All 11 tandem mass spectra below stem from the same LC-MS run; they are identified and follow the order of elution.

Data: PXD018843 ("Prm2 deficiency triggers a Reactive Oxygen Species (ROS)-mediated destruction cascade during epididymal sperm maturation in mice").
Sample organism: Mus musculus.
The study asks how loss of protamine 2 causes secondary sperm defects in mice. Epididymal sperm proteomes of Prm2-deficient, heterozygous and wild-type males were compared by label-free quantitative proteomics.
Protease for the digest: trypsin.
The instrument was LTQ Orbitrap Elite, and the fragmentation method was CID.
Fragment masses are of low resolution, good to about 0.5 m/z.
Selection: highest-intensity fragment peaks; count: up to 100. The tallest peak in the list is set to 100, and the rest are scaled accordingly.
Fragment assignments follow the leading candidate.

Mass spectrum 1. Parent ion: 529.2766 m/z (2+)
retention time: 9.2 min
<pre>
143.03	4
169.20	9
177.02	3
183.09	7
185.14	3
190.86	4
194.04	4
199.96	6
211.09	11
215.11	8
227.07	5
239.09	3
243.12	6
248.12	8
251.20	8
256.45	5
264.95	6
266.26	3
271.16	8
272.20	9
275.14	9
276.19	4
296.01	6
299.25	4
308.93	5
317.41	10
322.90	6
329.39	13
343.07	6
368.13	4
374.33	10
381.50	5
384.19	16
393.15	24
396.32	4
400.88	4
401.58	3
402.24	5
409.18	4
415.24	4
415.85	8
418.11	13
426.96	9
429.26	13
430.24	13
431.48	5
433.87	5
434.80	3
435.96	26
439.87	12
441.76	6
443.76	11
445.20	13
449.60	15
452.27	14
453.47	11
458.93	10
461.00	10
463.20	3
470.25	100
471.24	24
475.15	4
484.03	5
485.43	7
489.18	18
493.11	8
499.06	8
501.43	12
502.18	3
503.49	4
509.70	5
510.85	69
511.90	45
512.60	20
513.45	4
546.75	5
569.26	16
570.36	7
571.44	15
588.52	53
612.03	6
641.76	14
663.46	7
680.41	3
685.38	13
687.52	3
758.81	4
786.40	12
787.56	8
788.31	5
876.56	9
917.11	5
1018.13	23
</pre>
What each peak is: y2+ +PR at 272.20, y4+ +PT at 470.25, y5+ +V at 569.26, b2+ +AA at 143.03, b3+ +Q at 271.16, b4+ +M[Oxidation] at 418.11, b5+ +A at 489.18, b7+ +VP at 685.38, b8+ +T at 786.40, y4-H2O+ at 452.27, a3+ at 243.12, y4+ iso1 at 471.24
Match: AAQM[Oxidation]AVPTPR
ID confidence: firm, 99%
Alternatives: n/a
Calculated monoisotopic mass: 1056.5386 Da | Intensity explained: 23% | Bonds covered: 7 of 9 | Taxon: Mus musculus | Residues whose order the peaks leave open: P9-R10

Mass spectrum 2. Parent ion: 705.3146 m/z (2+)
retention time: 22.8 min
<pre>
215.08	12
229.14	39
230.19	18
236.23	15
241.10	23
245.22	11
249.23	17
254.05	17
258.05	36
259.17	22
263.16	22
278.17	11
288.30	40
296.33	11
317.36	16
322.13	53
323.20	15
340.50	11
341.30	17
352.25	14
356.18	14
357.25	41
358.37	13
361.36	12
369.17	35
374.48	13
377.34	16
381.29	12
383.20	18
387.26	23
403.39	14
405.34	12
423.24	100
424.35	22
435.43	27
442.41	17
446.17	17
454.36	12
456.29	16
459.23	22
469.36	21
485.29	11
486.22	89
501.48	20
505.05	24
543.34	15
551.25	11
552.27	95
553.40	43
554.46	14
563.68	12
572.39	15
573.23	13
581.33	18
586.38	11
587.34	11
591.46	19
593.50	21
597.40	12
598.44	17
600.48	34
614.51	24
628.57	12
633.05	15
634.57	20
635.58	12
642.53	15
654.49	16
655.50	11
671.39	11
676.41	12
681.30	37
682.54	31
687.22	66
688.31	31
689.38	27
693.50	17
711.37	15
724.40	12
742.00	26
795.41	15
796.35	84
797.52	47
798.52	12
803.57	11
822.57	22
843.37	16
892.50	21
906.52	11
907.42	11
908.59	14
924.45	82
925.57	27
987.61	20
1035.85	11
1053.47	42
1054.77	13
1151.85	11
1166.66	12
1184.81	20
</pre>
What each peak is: y2+ +FR at 322.13, y3+ +T at 423.24, y4+ +E at 552.27, y5+ +E at 681.30, y5++ at 341.30, y6+ +D at 796.35, y7+ +Q at 924.45, y8+ +E at 1053.47, y9++ +Q at 591.46, b2+ +ID at 229.14, b3+ +Q at 357.25, b4+ +E at 486.22, y7-NH3+ at 907.42, b3+ iso1 at 358.37, y3+ iso1 at 424.35, y4+ iso1 at 553.40, y6+ iso1 at 797.52, y7+ iso1 at 925.57
Match: IDQEQDEETFR
ID confidence: firm, 99%
Alternatives: n/a
Calculated monoisotopic mass: 1408.6107 Da | Intensity explained: 37% | Bonds covered: 8 of 10 | Taxon: Mus musculus | Residues whose order the peaks leave open: I1-D2, F10-R11

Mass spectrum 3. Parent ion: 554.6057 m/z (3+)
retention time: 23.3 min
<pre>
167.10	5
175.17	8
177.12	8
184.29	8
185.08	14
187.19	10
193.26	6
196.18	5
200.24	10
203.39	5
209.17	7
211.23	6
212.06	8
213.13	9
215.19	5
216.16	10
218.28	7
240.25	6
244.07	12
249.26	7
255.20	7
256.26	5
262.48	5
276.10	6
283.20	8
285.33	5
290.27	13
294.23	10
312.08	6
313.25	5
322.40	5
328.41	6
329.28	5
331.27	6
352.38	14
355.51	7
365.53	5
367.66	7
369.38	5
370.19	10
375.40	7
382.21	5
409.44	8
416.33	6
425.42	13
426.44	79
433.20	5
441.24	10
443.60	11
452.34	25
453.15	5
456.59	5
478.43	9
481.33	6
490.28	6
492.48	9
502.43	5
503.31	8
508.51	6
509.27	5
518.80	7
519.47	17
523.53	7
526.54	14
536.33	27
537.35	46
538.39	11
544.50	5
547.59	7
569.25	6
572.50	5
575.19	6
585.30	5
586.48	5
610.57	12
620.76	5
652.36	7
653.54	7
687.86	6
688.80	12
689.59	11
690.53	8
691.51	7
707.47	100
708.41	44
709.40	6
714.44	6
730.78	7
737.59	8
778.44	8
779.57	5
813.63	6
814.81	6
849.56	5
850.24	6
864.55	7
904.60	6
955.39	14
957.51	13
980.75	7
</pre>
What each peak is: y4+ at 452.34, y7+ +PSA at 707.47, y8+ +A at 778.44, y9+ +A at 849.56, y9++ at 425.42, b3+ +AAG at 200.24, b9+ at 714.44, b12++ +VAA at 478.43, y4+ iso1 at 453.15, y7+ iso1 at 708.41, y8+ iso1 at 779.57
Match: AAGGPM[Oxidation]AAAVAAPSAGM[Oxidation]TK
ID confidence: firm, 99%
Alternatives: n/a
Calculated monoisotopic mass: 1660.7913 Da | Intensity explained: 22% | Bonds covered: 6 of 18 | Taxon: Mus musculus | Residues whose order the peaks leave open: A1-G3, G4-A9, P13-A15, G16-K19

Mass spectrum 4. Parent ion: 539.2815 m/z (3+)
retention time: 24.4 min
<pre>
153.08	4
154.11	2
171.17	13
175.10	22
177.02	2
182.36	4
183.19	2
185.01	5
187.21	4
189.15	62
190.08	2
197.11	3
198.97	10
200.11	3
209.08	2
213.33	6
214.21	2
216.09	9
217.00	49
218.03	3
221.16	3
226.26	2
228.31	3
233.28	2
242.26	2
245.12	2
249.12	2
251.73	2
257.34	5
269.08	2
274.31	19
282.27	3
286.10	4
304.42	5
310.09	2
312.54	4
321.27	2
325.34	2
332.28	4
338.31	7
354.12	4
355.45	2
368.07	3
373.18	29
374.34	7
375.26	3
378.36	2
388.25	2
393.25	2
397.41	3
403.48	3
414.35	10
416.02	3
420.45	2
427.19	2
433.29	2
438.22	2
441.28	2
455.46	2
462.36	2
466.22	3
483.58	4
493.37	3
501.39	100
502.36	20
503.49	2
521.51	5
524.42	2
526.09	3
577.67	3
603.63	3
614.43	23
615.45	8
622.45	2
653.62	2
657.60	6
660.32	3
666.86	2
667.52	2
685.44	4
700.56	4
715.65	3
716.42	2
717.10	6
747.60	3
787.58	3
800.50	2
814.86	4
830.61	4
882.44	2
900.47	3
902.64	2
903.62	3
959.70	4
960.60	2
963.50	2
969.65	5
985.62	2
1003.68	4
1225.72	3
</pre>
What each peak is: y1+ +R at 175.10, y2+ +V at 274.31, y3+ +V at 373.18, y4+ +Q at 501.39, y5+ +L at 614.43, y7+ +DT at 830.61, y7++ at 416.02, y8+ +E at 959.70, y12++ at 700.56, b2-H2O+ at 198.97, b3-H2O+ at 286.10, b4-H2O+ at 414.35, a2+ at 189.15, b2+ or b4++ at 217.00, y3+ iso1 at 374.34, y4+ iso1 at 502.36, y5+ iso1 at 615.45, y8+ iso1 at 960.60
Match: SESKPQEDTLQVVR
ID confidence: firm, 99%
Alternatives: n/a
Calculated monoisotopic mass: 1614.8213 Da | Intensity explained: 60% | Bonds covered: 8 of 13 | Taxon: Mus musculus | Residues whose order the peaks leave open: S1-E2, S3-Q6, D8-T9

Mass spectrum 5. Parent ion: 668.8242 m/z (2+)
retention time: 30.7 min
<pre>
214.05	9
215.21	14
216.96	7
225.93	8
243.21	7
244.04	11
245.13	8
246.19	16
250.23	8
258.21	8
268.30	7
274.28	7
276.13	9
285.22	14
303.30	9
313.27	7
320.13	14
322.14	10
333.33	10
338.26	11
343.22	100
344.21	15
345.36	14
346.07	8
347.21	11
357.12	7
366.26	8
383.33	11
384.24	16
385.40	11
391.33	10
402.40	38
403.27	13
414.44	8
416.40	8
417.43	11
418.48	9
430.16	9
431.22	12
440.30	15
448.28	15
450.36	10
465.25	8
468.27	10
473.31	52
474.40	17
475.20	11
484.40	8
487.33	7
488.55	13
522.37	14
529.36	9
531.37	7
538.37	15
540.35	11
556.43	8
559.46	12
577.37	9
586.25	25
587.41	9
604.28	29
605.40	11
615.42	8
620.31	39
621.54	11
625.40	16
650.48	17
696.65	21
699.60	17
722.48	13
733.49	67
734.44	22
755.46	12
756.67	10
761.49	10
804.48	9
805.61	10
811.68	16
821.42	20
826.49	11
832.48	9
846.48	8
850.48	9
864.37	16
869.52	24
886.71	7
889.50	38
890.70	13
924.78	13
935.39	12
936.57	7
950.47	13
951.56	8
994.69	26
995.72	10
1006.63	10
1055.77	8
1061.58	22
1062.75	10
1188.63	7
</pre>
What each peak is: y4+ at 402.40, y5+ +A at 473.31, y6+ +M[Oxidation] at 620.31, y7+ +L at 733.49, y8+ +V at 832.48, y9+ +G at 889.50, y11+ +GD at 1061.58, y11++ at 531.37, b3+ +GAM[Oxidation] at 276.13, b5+ +GD at 448.28, b7+ +GV at 604.28, b9+ +LM[Oxidation] at 864.37, b10+ +A at 935.39, y4-H2O+ at 384.24, b3-H2O+ at 258.21, b5-H2O+ at 430.16, b6-H2O+ at 487.33, b7-H2O+ at 586.25, y4+ iso1 at 403.27, y5+ iso1 at 474.40, b7-H2O+ iso1 at 587.41, b7+ iso1 at 605.40, y7+ iso1 at 734.44, b10+ iso1 at 936.57, y11+ iso1 at 1062.75
Match: GAM[Oxidation]GDGVLM[Oxidation]AGGIR
ID confidence: firm, 99%
Alternatives: n/a
Calculated monoisotopic mass: 1335.6275 Da | Intensity explained: 35% | Bonds covered: 7 of 13 | Residues whose order the peaks leave open: G1-M3, G4-D5, G11-R14

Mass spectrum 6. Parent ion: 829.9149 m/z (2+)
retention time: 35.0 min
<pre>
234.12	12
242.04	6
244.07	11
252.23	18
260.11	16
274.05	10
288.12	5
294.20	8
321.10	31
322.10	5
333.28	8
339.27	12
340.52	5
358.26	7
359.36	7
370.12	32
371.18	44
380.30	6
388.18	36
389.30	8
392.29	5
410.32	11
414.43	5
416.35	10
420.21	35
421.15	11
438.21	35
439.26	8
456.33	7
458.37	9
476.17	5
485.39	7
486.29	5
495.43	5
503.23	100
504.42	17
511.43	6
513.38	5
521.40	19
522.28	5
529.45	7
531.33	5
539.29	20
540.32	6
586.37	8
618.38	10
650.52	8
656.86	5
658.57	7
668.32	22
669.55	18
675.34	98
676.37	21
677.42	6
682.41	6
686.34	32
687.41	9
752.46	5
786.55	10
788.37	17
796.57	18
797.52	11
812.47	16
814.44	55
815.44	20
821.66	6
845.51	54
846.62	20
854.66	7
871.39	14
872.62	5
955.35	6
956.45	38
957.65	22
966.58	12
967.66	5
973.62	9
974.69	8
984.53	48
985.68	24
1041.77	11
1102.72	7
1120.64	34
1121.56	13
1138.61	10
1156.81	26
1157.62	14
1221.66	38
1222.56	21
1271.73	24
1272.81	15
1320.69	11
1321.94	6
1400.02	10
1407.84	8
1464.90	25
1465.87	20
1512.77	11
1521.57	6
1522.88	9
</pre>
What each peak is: y2+ +IK at 260.11, y3+ +Q at 388.18, y4+ +D at 503.23, y5+ +D at 618.38, y6+ +G at 675.34, y7+ +I at 788.37, y8+ +G at 845.51, y9+ +Q at 973.62, y10+ +F at 1120.64, y11+ +T at 1221.66, y12+ +V at 1320.69, y13+ +S at 1407.84, y14+ +G at 1464.90, b3+ +HGG at 252.23, b4+ +S at 339.27, b5+ +V at 438.21, b6+ +T at 539.29, b7+ +F at 686.34, b8+ +Q at 814.44, b9+ +G at 871.39, b10+ +I at 984.53, b13+ +GDD at 1271.73, b15+ +QI at 1512.77, y4-H2O+ at 485.39, y10-H2O+ at 1102.72, y15-H2O++ at 752.46, b3-H2O+ at 234.12, b4-H2O+ at 321.10, b5-H2O+ at 420.21, b7-H2O+ at 668.32, b10-H2O+ at 966.58, b12-H2O+ at 1138.61, a5+ at 410.32, a6+ at 511.43, b11++ or b6-H2O+ at 521.40, y3+ iso1 at 389.30, b5-H2O+ iso1 at 421.15, b5+ iso1 at 439.26, y4+ iso1 at 504.42, b6+ iso1 at 540.32, y6+ iso1 at 676.37, b7+ iso1 at 687.41, b8+ iso1 at 815.44, y8+ iso1 at 846.62, b10-H2O+ iso1 at 967.66, b10+ iso1 at 985.68, y10+ iso1 at 1121.56, y11+ iso1 at 1222.56, b13+ iso1 at 1272.81, y14+ iso1 at 1465.87
Match: HGGSVTFQGIGDDQIK
ID confidence: firm, 99%
Alternatives: n/a
Calculated monoisotopic mass: 1657.8060 Da | Intensity explained: 69% | Bonds covered: 14 of 15 | Taxon: Mus musculus | Residues whose order the peaks leave open: H1-G2

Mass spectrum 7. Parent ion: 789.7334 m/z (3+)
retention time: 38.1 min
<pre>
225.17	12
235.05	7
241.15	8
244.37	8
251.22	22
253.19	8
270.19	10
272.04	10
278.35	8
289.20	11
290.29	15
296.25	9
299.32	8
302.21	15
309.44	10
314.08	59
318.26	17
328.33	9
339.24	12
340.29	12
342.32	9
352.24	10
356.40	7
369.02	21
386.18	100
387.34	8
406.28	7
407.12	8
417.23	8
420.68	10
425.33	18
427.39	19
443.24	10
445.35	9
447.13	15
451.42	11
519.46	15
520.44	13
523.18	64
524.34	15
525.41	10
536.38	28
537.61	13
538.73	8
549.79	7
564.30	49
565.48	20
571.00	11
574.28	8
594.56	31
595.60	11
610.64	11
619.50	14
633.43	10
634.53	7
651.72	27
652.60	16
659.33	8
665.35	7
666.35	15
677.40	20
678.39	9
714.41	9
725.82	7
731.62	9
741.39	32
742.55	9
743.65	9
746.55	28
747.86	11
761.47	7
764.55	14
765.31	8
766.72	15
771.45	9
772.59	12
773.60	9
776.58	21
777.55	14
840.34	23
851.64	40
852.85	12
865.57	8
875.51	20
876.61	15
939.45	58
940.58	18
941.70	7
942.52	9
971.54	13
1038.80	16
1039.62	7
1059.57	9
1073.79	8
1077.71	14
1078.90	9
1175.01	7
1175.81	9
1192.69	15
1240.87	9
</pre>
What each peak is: y2+ +NR at 289.20, y3+ +P at 386.18, y4+ +H at 523.18, y5+ +A at 594.56, y6+ +M[Oxidation] at 741.39, y7+ +V at 840.34, y8+ +V at 939.45, y10+ +HV at 1175.81, b3+ +AEL at 314.08, b4+ +L at 427.39, b5+ +H at 564.30, b8+ +SLS at 851.64, b10+ +PE at 1077.71, b11+ +D at 1192.69, b12++ +H at 665.35, b3-H2O+ at 296.25, b6-H2O+ at 633.43, b14++ or b7+ at 764.55, y3+ iso1 at 387.34, y4+ iso1 at 524.34, b5+ iso1 at 565.48, y5+ iso1 at 595.60, y6+ iso1 at 742.55, y8+ iso1 at 940.58, b10+ iso1 at 1078.90
Match: AELLHSLSPEDHVVVM[Oxidation]AHPNR
ID confidence: firm, 99%
Alternatives: n/a
Calculated monoisotopic mass: 2366.1801 Da | Intensity explained: 43% | Bonds covered: 14 of 20 | Taxon: Mus musculus | Residues whose order the peaks leave open: A1-L3, S6-S8, P9-E10, N20-R21

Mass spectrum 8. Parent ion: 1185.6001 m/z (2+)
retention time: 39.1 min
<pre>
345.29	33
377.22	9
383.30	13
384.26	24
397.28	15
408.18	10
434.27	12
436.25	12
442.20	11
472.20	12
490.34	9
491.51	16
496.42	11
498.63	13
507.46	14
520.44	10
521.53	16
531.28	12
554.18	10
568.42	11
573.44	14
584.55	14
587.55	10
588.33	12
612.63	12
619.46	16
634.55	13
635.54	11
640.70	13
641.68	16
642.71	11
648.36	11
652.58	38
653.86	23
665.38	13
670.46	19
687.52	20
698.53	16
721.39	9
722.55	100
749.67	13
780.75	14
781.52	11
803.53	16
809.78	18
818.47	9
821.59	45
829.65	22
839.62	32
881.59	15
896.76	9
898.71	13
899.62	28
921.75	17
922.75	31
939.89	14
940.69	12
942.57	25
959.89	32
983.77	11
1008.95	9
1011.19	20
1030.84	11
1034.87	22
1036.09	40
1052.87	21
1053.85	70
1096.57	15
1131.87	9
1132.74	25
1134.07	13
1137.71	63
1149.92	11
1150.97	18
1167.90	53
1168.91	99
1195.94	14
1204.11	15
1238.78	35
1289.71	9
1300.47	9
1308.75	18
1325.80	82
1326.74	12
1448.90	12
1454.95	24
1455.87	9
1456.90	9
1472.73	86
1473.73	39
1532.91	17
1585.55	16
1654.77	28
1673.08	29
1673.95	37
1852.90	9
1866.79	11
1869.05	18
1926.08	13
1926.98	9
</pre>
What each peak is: y4+ at 434.27, y5+ +G at 491.51, y7+ +SS at 665.38, y8+ +G at 722.55, y9+ +V at 821.59, y10+ +T at 922.75, y12+ +TN at 1137.71, y13+ +T at 1238.78, y14+ +S at 1325.80, y15+ +F at 1472.73, y17+ +SL at 1673.08, y19+ +PV at 1869.05, y20+ +G at 1926.08, b7+ at 698.53, b9+ +SL at 898.71, b11+ +FS at 1132.74, b14+ +TTN at 1448.90, y9-H2O+ at 803.53, y14-NH3+ at 1308.75, b9-NH3+ at 881.59, b15-NH3+ at 1532.91, a7+ at 670.46, y14+ iso1 at 1326.74, y15+ iso1 at 1473.73, y17+ iso1 at 1673.95, y20+ iso1 at 1926.98
Match: KTTNGPVSLFSTTNTVGSSGTTGR
ID confidence: firm, 99%
Alternatives: n/a
Calculated monoisotopic mass: 2369.1823 Da | Intensity explained: 37% | Bonds covered: 13 of 23 | Taxon: Mus musculus | Residues whose order the peaks leave open: K1-N4, P6-V7, S8-L9, T13-N14, T21-R24

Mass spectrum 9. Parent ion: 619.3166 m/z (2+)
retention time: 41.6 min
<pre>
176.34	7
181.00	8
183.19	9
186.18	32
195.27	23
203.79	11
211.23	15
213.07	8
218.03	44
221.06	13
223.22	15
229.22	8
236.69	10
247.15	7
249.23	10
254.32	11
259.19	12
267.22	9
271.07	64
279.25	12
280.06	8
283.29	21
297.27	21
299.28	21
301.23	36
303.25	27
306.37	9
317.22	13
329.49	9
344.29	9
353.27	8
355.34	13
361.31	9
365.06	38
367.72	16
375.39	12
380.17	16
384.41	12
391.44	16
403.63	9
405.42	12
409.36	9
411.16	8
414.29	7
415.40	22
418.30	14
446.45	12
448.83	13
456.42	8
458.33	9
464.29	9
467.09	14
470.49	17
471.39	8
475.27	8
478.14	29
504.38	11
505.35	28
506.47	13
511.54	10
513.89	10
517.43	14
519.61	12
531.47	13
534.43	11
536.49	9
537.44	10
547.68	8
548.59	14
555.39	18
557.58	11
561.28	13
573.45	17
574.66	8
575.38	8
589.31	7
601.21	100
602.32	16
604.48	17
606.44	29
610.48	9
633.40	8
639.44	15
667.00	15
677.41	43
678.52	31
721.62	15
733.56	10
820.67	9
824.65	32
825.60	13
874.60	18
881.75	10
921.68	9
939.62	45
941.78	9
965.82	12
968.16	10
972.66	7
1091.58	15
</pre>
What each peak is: y2+ +AK at 218.03, y3+ +M[Oxidation] at 365.06, y5+ +QL at 606.44, y6+ +A at 677.41, y7+ +F at 824.65, y8+ +D at 939.62, y8++ at 470.49, b3+ +GGA at 186.18, b4+ +I at 299.28, b5+ +D at 414.29, b6+ +F at 561.28, b11+ at 1091.58, y5-NH3+ at 589.31, parent-H2O++ at 610.48, y7+ iso1 at 825.60
Match: GGAIDFAQLM[Oxidation]AK
ID confidence: firm, 99%
Alternatives: n/a
Calculated monoisotopic mass: 1236.6173 Da | Intensity explained: 23% | Bonds covered: 8 of 11 | Taxon: Mus musculus | Residues whose order the peaks leave open: G1-A3, Q8-L9

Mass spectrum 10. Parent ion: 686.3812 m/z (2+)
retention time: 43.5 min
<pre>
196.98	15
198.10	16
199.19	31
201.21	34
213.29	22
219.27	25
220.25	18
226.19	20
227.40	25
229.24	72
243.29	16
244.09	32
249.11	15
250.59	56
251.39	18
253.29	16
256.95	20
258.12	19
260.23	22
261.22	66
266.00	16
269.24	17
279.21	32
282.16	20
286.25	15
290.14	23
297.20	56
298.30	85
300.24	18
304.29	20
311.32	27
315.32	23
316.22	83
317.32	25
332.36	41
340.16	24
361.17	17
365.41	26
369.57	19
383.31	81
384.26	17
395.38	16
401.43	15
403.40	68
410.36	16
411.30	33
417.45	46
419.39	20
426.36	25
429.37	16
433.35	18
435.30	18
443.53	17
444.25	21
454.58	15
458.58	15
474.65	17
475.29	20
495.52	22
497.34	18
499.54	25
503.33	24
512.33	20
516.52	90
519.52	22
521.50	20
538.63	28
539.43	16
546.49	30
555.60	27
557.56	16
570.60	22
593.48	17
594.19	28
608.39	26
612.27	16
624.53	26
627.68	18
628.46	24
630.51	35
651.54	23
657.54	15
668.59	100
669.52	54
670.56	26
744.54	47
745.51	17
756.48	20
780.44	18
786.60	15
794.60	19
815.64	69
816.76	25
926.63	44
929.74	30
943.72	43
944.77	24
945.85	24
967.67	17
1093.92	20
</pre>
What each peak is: y2+ +NK at 261.22, y3+ +A at 332.36, y4+ +A at 403.40, y5+ +L at 516.52, y7+ +DI at 744.54, y8+ +A at 815.64, y9+ +Q at 943.72, b2+ +ID at 229.24, b3+ +S at 316.22, b4+ +I at 429.37, b5+ +Q at 557.56, b6+ +A at 628.46, y2-H2O+ at 243.29, b3-H2O+ at 298.30, b4-H2O+ at 411.30, a2+ at 201.21, a4+ at 401.43, y3-NH3+ or y6++ at 315.32, y7+ iso1 at 745.51, y8+ iso1 at 816.76, y9+ iso1 at 944.77
Match: IDSIQADILAANK
ID confidence: firm, 99%
Alternatives: n/a
Calculated monoisotopic mass: 1370.7405 Da | Intensity explained: 32% | Bonds covered: 9 of 12 | Taxon: Mus musculus | Residues whose order the peaks leave open: I1-D2, D7-I8, N12-K13

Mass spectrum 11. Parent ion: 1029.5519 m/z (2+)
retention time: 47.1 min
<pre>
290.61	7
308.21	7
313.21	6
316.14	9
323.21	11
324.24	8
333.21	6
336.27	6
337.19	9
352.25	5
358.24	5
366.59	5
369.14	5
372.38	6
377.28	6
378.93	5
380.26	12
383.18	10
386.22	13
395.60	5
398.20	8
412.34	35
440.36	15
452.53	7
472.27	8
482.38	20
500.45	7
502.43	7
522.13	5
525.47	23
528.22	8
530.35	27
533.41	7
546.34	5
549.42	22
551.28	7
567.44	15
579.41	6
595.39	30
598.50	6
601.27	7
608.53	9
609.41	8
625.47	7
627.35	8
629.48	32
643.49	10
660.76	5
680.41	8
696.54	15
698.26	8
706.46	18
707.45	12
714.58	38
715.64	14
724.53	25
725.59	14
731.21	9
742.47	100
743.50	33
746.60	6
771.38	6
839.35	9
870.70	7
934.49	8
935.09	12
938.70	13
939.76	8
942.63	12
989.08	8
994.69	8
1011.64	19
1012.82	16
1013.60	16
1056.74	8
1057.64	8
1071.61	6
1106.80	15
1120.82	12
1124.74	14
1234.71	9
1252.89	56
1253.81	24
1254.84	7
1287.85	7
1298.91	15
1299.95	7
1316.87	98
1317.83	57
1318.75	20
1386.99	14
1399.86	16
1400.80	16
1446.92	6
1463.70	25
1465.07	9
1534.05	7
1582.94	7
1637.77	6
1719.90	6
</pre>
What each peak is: y3+ +HQK at 412.34, y4+ +L at 525.47, y6+ +VM[Oxidation] at 771.38, y7+ +Y at 934.49, y9+ +SV at 1120.82, y11+ +PV at 1316.87, y12+ +F at 1463.70, b6+ at 595.39, b7+ +F at 742.47, b8+ +P at 839.35, b9+ +V at 938.70, b11+ +SV at 1124.74, b12+ +Y at 1287.85, b13+ +V at 1386.99, b14+ +M[Oxidation] at 1534.05, y12-NH3+ at 1446.92, y13-H2O+ at 1582.94, b5-H2O+ at 440.36, b7-H2O+ at 724.53, b11-H2O+ at 1106.80, a6+ at 567.44, a7+ at 714.58, b7-H2O+ iso1 at 725.59, b7+ iso1 at 743.50, b9+ iso1 at 939.76, y11+ iso1 at 1317.83
Match: IVGSTHFPVSVYVM[Oxidation]LHQK
ID confidence: good, 90%
Alternatives: n/a
Calculated monoisotopic mass: 2057.0768 Da | Intensity explained: 45% | Bonds covered: 9 of 17 | Taxon: Mus musculus | Residues whose order the peaks leave open: I1-H6, S10-V11, H16-K18